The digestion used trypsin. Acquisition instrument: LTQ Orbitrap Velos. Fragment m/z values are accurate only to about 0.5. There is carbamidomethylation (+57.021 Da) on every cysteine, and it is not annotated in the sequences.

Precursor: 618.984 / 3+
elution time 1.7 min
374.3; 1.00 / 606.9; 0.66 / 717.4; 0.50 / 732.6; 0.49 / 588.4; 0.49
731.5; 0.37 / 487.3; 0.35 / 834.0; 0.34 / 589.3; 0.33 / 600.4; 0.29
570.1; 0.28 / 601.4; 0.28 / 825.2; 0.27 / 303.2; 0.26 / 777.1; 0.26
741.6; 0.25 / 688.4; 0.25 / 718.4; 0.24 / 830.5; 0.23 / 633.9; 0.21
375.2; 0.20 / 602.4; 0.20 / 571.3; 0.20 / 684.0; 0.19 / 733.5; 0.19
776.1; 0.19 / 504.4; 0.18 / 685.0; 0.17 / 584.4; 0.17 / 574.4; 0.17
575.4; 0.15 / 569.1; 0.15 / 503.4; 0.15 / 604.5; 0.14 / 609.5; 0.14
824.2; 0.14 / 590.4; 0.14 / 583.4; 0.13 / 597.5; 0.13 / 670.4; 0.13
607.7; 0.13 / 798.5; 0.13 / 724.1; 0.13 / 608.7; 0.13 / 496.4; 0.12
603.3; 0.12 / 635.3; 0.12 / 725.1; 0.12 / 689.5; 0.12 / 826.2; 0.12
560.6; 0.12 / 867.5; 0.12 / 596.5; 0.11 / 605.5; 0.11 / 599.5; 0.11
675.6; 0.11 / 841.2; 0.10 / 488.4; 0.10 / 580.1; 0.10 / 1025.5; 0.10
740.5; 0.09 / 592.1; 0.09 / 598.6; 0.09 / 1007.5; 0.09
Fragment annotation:
mz,ion
717.4,y7+
588.4,y6+
570.1,b10++
303.2,y3+
777.1,b14++
718.4,y7+ iso1
830.5,y8+
684.0,b12++
841.2,b16++
1025.5,b9+
Sequence: [Delta:H(2)C(2)]-EAEELEALNIEVSVAGR
ID confidence: 0.35
Could also be: none close
Neutral mass: 1853.930 Da